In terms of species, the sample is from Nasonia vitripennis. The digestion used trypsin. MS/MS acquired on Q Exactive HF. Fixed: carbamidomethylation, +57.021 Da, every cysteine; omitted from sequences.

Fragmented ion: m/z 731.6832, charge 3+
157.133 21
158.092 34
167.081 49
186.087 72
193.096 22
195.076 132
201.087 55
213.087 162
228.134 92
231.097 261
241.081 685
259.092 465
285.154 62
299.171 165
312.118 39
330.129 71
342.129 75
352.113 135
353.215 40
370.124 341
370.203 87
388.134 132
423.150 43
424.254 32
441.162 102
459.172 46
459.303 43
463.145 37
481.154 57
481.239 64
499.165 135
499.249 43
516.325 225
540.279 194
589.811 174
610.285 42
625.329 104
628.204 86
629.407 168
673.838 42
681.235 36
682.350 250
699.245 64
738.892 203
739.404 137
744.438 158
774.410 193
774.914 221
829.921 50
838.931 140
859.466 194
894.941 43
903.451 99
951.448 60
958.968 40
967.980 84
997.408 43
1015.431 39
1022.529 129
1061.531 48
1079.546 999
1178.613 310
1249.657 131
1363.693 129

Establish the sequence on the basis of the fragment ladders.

For the precursor at m/z 731.6832 in charge state 3+, the neutral mass is 2192.028 Da.

Reading from the C-terminal end, the y series starts at water plus a proton (19.018):
y ion 459.303: +440.285 = unidentified residues
y ion 516.325: +57.022 = G
y ion 629.407: +113.082 = L/I
y ion 744.438: +115.031 = D
y ion 859.466: +115.028 = D
y ion 1022.529: +163.063 = Y
y ion 1079.546: +57.017 = G
y ion 1178.613: +99.067 = V
y ion 1249.657: +71.044 = A
y ion 1363.693: +114.036 = N
What is left from the last y ion to MH+: 829.34 = unidentified residues

With a proton (1.007) as the starting point, the b ladder from the N-terminus reads:
b2 259.092: +258.085 = a gap consistent with E + E
b3 388.134: +129.042 = E

b 388.134 plus y 1363.693 differs from the neutral mass plus two protons by 442.22 = unidentified residues

So far the sequence reads <258.085>E<442.22>NAVGYDDLG<440.285>, with masses in place of the unread parts. Any L could be I.

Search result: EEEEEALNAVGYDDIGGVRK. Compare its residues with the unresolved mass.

258.085: EE, 258.085 by calculation
442.22: EEAL, 442.206 by calculation
440.285: GVRK, 440.286 by calculation
Calculated mass 2192.023 Da; observed 2192.028 Da.

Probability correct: 99%
Interpreted peaks: 459.303: y4; 516.325: y5; 629.407: y6; 744.438: y7; 859.466: y8; 1022.529: y9; 1079.546: y10; 540.279: y10^2; 1178.613: y11; 589.811: y11^2; 1249.657: y12; 625.329: y12^2; 1363.693: y13; 682.350: y13^2; 738.892: y14^2; 774.410: y15^2; 838.931: y16^2; 903.451: y17^2; 967.980: y18^2; 259.092: b2; 388.134: b3; 1061.531: y10-H2O; 673.838: y13-NH3^2; 829.921: y16-H2O^2; 894.941: y17-NH3^2; 958.968: y18-H2O^2; 241.081: b2-H2O; 370.124: b3-H2O; 499.165: b4-H2O; 628.204: b5-H2O; 699.245: b6-H2O; 997.408: b9-H2O; 231.097: a2; 158.092: internal NA-CO; 186.087: internal NA; 201.087: internal EA; 228.134: internal LN; 285.154: internal NAV; 299.171: internal ALN; 312.118: internal EEA-H2O; 330.129: internal EEA; 459.172: internal EEEA; 774.914: y15^2+i